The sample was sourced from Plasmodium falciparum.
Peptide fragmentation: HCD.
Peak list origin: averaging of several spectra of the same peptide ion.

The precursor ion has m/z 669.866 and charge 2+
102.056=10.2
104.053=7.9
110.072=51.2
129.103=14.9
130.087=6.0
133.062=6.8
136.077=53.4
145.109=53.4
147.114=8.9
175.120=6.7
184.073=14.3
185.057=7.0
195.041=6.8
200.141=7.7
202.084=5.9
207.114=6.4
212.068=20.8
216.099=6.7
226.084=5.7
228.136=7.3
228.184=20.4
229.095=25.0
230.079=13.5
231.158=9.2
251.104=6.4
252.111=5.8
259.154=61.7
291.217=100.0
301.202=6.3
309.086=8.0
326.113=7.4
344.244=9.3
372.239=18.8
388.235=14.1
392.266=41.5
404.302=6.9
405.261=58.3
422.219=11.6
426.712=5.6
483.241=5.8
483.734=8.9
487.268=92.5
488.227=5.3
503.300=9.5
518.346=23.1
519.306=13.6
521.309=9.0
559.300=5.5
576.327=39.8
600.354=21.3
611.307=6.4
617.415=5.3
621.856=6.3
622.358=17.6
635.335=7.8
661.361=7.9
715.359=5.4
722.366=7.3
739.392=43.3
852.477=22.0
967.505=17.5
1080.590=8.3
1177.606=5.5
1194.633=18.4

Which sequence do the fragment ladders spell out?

The precursor has m/z 669.866 and charge 2+, which gives a neutral mass of 1337.717 Da.

y ions: C-terminus first, starting mass water plus a proton (19.018):
y1 291.217: +272.199 = K(+144.10)
y2 405.261: +114.044 = N
y3 519.306: +114.045 = N
y4 576.327: +57.021 = G
y5 739.392: +163.065 = Y
y6 852.477: +113.085 = L/I
y7 967.505: +115.028 = D
y8 1080.590: +113.085 = L/I
Going from the last y ion to the whole peptide (MH+): 258.13 = N with the terminal +144.10

In the b series, reading runs from the N-terminus and begins at a proton (1.007):
b1 259.154: +258.147 = N with the terminal +144.10
b2 372.239: +113.085 = L/I
b3 487.268: +115.029 = D
b4 600.354: +113.086 = L/I

[iTRAQ4plex]-NIDIYGNNK[iTRAQ4plex], calculated mass 1337.718 Da, is the peptide that was matched. Note that the steps do not separate L from I.

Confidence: 99%
Fragment assignments: 136.077 [imm Y], 145.109 [tag ion], 229.095 [int(NN)], 231.158 [a1], 259.154 [b1], 291.217 [y1], 344.244 [a2], 372.239 [b2], 388.235 [y2-NH3], 405.261 [y2], 487.268 [b3], 519.306 [y3], 559.300 [y4-NH3], 576.327 [y4], 600.354 [b4], 661.361 [prec-NH3++], 722.366 [y5-NH3], 739.392 [y5], 852.477 [y6], 967.505 [y7], 1080.590 [y8]